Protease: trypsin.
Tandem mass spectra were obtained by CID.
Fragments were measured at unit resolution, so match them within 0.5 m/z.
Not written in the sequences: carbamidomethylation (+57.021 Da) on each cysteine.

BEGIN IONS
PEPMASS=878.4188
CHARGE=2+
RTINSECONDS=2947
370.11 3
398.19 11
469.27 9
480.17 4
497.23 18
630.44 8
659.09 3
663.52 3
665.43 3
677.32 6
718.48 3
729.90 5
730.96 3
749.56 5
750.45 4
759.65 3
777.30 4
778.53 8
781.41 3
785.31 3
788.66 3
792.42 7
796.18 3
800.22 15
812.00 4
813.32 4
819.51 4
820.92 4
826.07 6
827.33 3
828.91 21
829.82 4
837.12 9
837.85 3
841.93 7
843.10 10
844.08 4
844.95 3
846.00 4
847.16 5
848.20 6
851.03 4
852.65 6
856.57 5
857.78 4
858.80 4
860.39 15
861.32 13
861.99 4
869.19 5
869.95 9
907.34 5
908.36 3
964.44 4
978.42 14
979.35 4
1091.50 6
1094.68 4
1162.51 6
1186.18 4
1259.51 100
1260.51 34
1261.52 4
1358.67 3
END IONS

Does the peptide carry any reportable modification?
No.

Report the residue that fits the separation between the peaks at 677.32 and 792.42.
The two peaks differ by 115.10; this matches aspartate (D), residue mass 115.03.

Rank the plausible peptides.
* VPSNVPALADDCDNLR - confident, 99%

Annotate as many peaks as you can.
398.19 is b4, 469.27 is a5, 480.17 is b5-NH3, 497.23 is b5, 630.44 is y11^2, 665.43 is b7, 677.32 is y5, 778.53 is b8, 792.42 is y6, 828.91 is y15^2, 907.34 is y7, 908.36 is y7 isotope, 964.44 is b10, 978.42 is y8, 979.35 is y8 isotope, 1091.50 is y9, 1162.51 is y10, 1259.51 is y11, 1260.51 is y11 isotope, 1358.67 is y12

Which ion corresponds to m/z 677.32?
The annotation at m/z 677.32 is y5, which stands for the last 5 residues (CDNLR), charge 1+.